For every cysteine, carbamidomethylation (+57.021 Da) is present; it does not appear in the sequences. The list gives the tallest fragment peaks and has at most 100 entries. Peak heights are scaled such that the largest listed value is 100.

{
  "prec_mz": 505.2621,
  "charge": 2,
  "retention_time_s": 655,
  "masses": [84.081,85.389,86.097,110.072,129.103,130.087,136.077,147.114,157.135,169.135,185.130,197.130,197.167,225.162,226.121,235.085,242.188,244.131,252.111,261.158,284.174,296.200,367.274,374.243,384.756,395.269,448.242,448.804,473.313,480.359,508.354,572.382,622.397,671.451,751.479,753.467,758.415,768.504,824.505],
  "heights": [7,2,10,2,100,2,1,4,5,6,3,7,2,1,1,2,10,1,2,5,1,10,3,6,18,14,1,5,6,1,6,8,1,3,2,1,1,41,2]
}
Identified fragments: y1 = 147.114 | y6 = 758.415 | y7 2+ = 448.242 | b2 = 252.111 | y1-H2O = 129.103 | y1-NH3 = 130.087 | y2-H2O = 242.188 | b2-NH3 = 235.085 | immonium K-NH3 = 84.081 | immonium L/I = 86.097 | immonium H = 110.072 | immonium Y = 136.077
Sequence: NHFTYSIK
Assignment confidence: probable
Other possibilities: -
Mods: none
Theoretical neutral mass: 1008.5029 Da
Error: +6.7 ppm
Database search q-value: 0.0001
Organism: Saccharomyces cerevisiae
Precursor neutral mass: 1008.510 Da
Order not fixed by the main ion series: F3-I7

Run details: The material is from Saccharomyces cerevisiae. Digestion protease: trypsin. Peptides were fragmented with HCD.